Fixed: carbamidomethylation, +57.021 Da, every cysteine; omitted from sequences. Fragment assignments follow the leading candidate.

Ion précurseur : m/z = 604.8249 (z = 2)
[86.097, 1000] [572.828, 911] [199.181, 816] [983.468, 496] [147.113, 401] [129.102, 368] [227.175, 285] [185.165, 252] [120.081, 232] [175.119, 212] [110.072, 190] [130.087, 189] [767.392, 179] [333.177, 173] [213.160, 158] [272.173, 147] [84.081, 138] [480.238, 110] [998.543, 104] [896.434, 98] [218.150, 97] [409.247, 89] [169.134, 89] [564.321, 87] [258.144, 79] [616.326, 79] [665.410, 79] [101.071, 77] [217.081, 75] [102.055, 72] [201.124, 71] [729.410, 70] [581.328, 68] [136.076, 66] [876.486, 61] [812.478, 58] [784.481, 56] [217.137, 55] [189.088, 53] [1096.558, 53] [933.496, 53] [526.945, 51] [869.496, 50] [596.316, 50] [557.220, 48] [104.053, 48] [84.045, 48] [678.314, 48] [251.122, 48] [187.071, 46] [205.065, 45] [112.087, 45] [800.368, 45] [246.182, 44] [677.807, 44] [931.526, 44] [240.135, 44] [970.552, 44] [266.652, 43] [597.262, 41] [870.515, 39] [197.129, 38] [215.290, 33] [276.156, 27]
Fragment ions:
mz,ion
147.113,y1 +K
276.156,y2 +E
333.177,y3 +G
480.238,y4 +F
616.326,b6
729.410,b7 +L
876.486,b8 +F
933.496,b9 +G
129.102,y1-18
130.087,y1-17
258.144,y2-18
665.410,b7-64
812.478,b8-64
869.496,b9-64
998.543,b10-64
572.828,precursor-64(2+)
596.316,precursor-17(2+)
84.045,immonium E-18
84.081,immonium K-17
86.097,immonium L/I
102.055,immonium E
104.053,immonium M
112.087,immonium R-17
120.081,immonium F
Sequence: RLGAM[Oxidation]ALFGEK
Probability: 99%
Elemental formula: C53H89N15O15S | Error: -2.5 ppm | Share of listed intensity explained: 50% | Backbone bonds with an ion: 5 of 10 | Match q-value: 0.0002 | Source protein: Alanine--tRNA ligase (alaS, Q0RF65) | Precursor neutral mass: 1207.635 Da

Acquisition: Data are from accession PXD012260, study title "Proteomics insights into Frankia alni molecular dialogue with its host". The sample comes from Frankia alni ACN14a. The sample: strain: ACN14a. Digestion was done with trypsin. Spectra were acquired on Q Exactive.